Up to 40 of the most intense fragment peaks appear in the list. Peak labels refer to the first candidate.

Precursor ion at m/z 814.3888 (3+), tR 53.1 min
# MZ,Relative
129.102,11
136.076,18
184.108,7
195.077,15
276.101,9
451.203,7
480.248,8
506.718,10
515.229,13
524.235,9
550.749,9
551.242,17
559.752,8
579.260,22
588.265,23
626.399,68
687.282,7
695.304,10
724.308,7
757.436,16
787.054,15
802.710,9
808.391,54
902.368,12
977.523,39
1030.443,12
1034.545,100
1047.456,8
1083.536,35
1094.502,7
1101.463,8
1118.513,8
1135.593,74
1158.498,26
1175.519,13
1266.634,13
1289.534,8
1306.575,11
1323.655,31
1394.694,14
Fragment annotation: 1034.545 = y9, 1135.593 = y10, 626.399 = y5, 808.391 = precursor-18^3+, 977.523 = y8, 1083.536 = y21^2+, 1323.655 = y12, 1158.498 = b12-17, 588.265 = b12^2+, 579.260 = b12-18^2+, 136.076 = immonium Y, 551.242 = b11-17^2+, 757.436 = y6, 1394.694 = y13, 1266.634 = y11, 1175.519 = b12, 515.229 = b10-18^2+, 1030.443 = b10-17, 1306.575 = b13, 695.304 = b14-18^2+, 524.235 = b10^2+, 550.749 = b11-18^2+, 276.101 = b2, 1047.456 = b10, 559.752 = b11^2+, 1289.534 = b13-17, 724.308 = b15-17^2+, 687.282 = b6-17, 451.203 = b9-18^2+
What it could be: {"QM[Oxidation]GTNRGASQAGMTGYGMPRQIL": "fairly confident, 90%"}
Calculated mass: 2440.1410 Da; Precursor mass error: +1.5 ppm; From protein: Transgelin-2 (TAGLN2, P37802); Location: 177-199; Organism: Homo sapiens; Order not fixed by the main ion series: Q1-M2, G3-Q10, Y16-G17, P19-L23

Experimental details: Species in the dataset: Escherichia coli and Homo sapiens. The sample: strain: A549; material: cells. Was there a digestion step? No, the peptides were measured without protease treatment. Fragmentation was carried out by HCD, with Orbitrap Exploris 480 as the instrument.